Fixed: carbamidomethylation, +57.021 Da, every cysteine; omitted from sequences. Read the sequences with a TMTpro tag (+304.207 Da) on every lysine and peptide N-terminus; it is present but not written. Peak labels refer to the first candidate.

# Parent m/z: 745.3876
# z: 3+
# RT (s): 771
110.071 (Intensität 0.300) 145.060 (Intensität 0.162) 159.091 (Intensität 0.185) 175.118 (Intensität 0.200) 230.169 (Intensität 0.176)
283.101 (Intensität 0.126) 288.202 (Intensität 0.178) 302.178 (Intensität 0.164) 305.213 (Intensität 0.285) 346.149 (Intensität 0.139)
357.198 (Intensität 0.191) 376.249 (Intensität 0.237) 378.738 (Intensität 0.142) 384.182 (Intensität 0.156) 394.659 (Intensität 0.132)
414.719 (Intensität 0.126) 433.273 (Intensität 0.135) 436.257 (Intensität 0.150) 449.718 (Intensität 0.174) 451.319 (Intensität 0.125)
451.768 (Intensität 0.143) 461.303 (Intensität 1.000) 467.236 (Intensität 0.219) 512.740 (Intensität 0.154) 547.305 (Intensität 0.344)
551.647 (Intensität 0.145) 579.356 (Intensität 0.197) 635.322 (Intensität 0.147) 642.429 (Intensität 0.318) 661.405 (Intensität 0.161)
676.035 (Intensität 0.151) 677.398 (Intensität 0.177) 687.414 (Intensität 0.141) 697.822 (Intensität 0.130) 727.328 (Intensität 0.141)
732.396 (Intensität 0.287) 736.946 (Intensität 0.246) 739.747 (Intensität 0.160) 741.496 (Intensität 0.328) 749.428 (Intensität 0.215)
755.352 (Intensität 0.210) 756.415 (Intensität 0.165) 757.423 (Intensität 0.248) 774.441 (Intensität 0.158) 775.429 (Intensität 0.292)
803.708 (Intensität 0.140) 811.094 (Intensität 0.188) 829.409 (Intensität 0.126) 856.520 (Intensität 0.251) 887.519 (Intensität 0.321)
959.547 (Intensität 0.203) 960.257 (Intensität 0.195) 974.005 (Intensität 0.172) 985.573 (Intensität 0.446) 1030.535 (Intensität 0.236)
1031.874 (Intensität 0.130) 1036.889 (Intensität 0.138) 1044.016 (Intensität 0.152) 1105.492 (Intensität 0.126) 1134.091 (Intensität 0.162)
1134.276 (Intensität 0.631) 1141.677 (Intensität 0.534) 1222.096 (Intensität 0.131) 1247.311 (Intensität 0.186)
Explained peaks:
175.118,y1 +R
288.202,y2 +L
642.429,y5 +LQL
741.496,y6 +V
856.520,y7 +D
985.573,y8 +E
376.249,b1 +A
433.273,b2 +G
547.305,b3 +N
732.396,b5 +GQ
829.409,b6-NH3
305.213,intact tag
Rank 1: AGNGQNSCGVEDVLQLLR 99%
Mods: only the fixed ones | Elemental formula: C86[13C]7H157N27[15N]2O32S | Calculated mass: 2233.1446 Da | Bond coverage: 10 of 17 | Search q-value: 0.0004 | Organism: Homo sapiens | Neutral mass: 2233.141 Da | Residues whose order the peaks leave open: G4-Q5, N6-V10, L14-L16

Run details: The sample under study is from Homo sapiens. Conditions of this sample: run type: fraction series; material: spinal cord tissue; extract: high-pH reversed-phase peptide fraction; fraction: 86. Proteins were cut into peptides with trypsin. The fragmentation method was HCD, and the measurements were made on Orbitrap Astral.